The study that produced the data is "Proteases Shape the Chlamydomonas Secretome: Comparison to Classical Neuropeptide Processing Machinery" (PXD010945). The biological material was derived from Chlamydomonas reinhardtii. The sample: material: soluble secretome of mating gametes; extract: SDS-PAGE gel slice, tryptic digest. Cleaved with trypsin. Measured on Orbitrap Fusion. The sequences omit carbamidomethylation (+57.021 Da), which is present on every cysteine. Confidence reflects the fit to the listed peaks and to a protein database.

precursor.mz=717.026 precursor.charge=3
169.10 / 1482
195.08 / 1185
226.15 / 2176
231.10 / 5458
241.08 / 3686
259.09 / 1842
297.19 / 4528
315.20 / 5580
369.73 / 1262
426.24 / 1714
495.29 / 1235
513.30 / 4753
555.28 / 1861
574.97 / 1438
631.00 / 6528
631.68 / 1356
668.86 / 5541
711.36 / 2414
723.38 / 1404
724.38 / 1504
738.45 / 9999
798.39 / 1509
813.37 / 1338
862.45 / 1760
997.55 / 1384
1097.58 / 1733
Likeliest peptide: EEPAKEEPAATEEPKPTPAK (90%)
Elemental formula: C93H149N23O35 | Intensity explained: 84% | Bonds covered: 7 of 19 | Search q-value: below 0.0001 | Taxon: Chlamydomonas reinhardtii | Measured neutral mass: 2148.056 Da | Order not shown by the fragments: P3-K5, P8-A10, T11-E13, P14-K15, P16-T17, P18-K20
Ion assignments:
m/z 315.20: y3+ +PAK
m/z 513.30: y5+ +PT
m/z 738.45: y7+ +PK
m/z 369.73: y7++
m/z 1097.58: y10+ +TEE
m/z 668.86: y13++ +PAA
m/z 631.00: y18+++
m/z 259.09: b2+ +EE
m/z 555.28: b5+ +PAK
m/z 813.37: b7+ +EE
m/z 297.19: y3-H2O+
m/z 495.29: y5-H2O+
m/z 724.38: y14-H2O++
m/z 241.08: b2-H2O+
m/z 231.10: a2+
m/z 711.36: precursor-NH3+++
m/z 169.10: int PA
m/z 226.15: int PK